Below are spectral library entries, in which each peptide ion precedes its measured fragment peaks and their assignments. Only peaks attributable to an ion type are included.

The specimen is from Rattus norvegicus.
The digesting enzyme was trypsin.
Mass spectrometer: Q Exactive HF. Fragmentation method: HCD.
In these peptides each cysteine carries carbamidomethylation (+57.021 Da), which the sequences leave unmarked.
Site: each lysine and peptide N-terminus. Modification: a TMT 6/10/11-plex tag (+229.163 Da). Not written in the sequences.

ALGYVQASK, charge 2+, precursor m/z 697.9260
1094.649[1350] y8
981.561[2101] y7
932.541[3069] b7
924.536[734] y6
861.514[1285] b6
761.474[1788] y5
733.445[1748] b5
689.409[3208] parent-NH3++
688.916[1528] parent-H2O++
662.405[2304] y4
645.382[616] y4-NH3
634.379[6673] b4
606.382[600] a4
534.348[1699] y3
471.316[1688] b3
463.309[2481] y2
414.292[2084] b2
386.299[581] a2
376.276[3401] y1
301.208[3030] b1
273.212[1307] a1
230.171[9999] intact tag
136.076[1187] immonium Y
Confidence in the match: 99%